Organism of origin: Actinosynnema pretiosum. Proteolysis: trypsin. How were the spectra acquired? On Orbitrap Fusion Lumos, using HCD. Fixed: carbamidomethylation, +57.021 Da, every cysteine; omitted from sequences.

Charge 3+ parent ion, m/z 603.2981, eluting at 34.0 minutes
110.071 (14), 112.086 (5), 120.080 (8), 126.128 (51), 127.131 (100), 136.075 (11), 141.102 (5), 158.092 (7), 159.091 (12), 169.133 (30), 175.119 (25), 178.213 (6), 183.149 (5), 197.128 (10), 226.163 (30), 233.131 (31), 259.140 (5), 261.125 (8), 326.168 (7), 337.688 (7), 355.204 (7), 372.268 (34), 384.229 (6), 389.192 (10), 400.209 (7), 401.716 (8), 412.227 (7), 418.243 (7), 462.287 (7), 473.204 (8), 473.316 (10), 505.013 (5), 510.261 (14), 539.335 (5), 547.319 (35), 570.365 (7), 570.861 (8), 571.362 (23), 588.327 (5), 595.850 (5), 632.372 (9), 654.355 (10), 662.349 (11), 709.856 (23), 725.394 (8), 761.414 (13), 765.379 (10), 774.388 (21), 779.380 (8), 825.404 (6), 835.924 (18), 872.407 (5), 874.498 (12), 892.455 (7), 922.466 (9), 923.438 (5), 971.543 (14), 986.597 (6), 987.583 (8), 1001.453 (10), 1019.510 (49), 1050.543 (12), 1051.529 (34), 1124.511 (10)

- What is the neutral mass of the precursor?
  Using (m/z − 1.00728) × 3, the mass is 1806.872 Da.

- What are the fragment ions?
  y(1) +R (175.119), y(5) (547.319), y(6) +D (662.349), y(7) +Y (825.404), y(8) +P (922.466), y(9) +P (1019.510), y(9)^2 (510.261), y(12)^2 +GWR (709.856), y(13)^2 +E (774.388), b(2) +M(ox)L (261.125), y(1)-NH3 (158.092), y(2)-NH3 (259.140), y(13)-H2O^2 (765.379), b(2)-CH4SO (197.128), b(3)-CH4SO (326.168), a(2) (233.131), GWR internal (400.209), PPYD internal (473.204), immonium R-NH3 (112.086), immonium Y (136.075), immonium W (159.091)

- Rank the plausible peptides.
  * M(ox)LEGWRPPYDATVTR, secure

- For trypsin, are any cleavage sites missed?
  No.

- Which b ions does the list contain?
  b2.

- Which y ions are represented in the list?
  y1, y5, y6, y7, y8, y9, y12 and y13.

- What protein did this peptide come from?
  Glutamyl-tRNA(Gln) amidotransferase subunit A (gatA, A0AA45L3Q7), residues 97 to 111.